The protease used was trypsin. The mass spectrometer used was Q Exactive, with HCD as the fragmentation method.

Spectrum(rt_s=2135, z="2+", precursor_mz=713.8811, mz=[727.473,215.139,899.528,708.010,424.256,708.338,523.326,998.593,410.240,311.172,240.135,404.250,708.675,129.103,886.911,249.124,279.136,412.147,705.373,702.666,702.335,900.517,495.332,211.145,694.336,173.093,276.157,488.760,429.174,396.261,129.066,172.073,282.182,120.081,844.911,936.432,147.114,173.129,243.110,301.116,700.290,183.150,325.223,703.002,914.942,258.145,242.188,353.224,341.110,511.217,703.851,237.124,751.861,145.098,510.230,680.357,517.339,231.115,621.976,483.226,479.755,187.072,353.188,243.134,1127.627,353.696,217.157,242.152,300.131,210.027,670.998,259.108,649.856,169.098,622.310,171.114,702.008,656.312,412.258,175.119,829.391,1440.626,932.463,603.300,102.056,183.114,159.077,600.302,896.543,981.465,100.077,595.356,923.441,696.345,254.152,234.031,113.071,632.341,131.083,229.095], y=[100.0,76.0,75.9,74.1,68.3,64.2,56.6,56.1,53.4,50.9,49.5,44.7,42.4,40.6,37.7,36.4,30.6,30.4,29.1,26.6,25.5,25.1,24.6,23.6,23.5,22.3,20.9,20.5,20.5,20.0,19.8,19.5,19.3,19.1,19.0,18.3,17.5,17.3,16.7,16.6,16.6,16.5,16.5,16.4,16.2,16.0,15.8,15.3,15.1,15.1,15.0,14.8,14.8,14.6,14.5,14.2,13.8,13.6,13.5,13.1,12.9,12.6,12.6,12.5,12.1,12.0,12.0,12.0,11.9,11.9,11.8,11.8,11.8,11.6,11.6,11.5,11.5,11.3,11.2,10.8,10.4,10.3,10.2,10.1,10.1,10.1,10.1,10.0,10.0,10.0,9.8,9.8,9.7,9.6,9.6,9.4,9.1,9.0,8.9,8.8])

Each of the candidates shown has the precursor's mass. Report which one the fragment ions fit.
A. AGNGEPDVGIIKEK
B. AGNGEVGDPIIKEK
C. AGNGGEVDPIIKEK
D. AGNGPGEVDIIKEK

B (AGNGEVGDPIIKEK).

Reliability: very strong, 99%
Interpreted peaks: 727.473 y6 | 899.528 y8 | 998.593 y9 | 404.250 y3 | 129.103 y1-H2O | 412.147 b5-NH3 | 705.373 p-NH3++ | 276.157 y2 | 429.174 b5 | 129.066 b2 | 147.114 y1 | 243.110 b3 | 301.116 internal NGE | 700.290 b8 | 258.145 y2-H2O | 511.217 b6-NH3 | 510.230 b6-H2O | 517.339 y4 | 1127.627 y10 | 300.131 b4 | 649.856 y12++ | 102.056 immonium E | 229.095 internal GNG